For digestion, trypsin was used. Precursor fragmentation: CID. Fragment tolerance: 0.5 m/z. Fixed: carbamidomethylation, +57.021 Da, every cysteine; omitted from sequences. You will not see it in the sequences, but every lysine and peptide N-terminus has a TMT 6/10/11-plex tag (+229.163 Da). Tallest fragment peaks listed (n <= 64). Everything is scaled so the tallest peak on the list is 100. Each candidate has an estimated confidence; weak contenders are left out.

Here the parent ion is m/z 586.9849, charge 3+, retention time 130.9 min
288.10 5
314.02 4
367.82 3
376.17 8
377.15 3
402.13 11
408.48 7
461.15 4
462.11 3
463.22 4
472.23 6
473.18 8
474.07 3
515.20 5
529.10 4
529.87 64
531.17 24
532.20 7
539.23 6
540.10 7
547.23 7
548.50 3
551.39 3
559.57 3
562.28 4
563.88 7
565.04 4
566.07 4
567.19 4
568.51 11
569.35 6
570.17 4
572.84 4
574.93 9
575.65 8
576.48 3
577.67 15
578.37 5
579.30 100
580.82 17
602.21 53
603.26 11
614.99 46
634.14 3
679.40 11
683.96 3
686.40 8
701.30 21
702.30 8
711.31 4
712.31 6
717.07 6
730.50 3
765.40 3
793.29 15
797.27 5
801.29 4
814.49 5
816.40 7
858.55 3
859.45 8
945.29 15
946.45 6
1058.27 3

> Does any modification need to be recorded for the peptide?
Negative.

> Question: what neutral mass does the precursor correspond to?
With 1.00728 as the proton mass, (m/z − 1.00728) × 3 = 1757.933 Da.

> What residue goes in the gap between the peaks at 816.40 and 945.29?
Subtraction gives 128.89, which matches the residue mass of glutamate (E) (129.04).

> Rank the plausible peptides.
VTDDGVELVAENLR
ID confidence: very high, 99%
Other possibilities: none found

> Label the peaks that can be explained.
288.10 is y2, 402.13 is y3, 531.17 is y4, 602.21 is y5, 701.30 is y6, 814.49 is y7, 472.23 is y8 2+, 816.40 is b6, 945.29 is b7, 473.18 is b7 2+, 529.87 is b8 2+, 579.30 is b9 2+, 614.99 is b10 2+, 679.40 is b11 2+, 793.29 is b13 2+, 580.82 is parent-H2O 3+, 532.20 is y4 isotope, 603.26 is y5 isotope, 702.30 is y6 isotope, 946.45 is b7 isotope

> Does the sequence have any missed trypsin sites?
No site was missed.

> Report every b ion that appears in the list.
b6, b7, b8, b9, b10, b11 and b13.

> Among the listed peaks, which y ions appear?
y2, y3, y4, y5, y6, y7 and y8.

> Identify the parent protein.
F-box/LRR-repeat protein 16 (FBXL16, Q8N461, Homo sapiens), residues 333 to 346; the same sequence is also encoded elsewhere (other genes: 1).